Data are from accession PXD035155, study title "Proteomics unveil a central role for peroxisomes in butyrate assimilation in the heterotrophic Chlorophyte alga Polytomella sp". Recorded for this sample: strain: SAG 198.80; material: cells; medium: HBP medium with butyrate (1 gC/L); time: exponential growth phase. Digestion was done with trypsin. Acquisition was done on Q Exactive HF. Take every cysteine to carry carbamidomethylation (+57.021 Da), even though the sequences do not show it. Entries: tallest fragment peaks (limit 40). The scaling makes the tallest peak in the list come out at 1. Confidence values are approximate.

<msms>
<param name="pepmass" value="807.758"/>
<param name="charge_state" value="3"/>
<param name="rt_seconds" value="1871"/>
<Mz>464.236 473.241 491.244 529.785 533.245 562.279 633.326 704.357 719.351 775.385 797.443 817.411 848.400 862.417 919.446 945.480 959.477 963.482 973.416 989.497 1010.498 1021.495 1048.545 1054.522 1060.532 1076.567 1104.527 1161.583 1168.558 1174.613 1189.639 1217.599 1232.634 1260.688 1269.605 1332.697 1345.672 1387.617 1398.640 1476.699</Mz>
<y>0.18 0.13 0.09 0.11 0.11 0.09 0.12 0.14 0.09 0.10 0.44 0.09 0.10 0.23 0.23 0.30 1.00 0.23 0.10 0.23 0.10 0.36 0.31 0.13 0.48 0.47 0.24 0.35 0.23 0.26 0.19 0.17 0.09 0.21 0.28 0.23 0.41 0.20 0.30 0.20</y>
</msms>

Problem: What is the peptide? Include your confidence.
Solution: RLSEFQTTILATTPSAAAASGAEK (0.99)

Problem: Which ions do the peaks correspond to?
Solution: y5-H2O 473.24; y5 491.24; b9-H2O++ 529.79; y6 562.28; b5 633.33; y8 704.36; y9 775.39; y10 862.42; b8-H2O 945.48; y11 959.48; b8 963.48; y12 1060.53; b9 1076.57; y13 1161.58; b10 1189.64; y14 1232.63; b11 1260.69; y15 1345.67

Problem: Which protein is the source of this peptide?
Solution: PCI domain-containing protein (PPAR00522_LOCUS13665, A0A7S0YIT4, Polytomella parva), residues 559 to 582; the same sequence is also encoded elsewhere (other genes: 1).

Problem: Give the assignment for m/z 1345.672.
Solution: The signal at m/z 1345.672 corresponds to y15, namely the last 15 residues (LATTPSAAAASGAEK), charge 1+.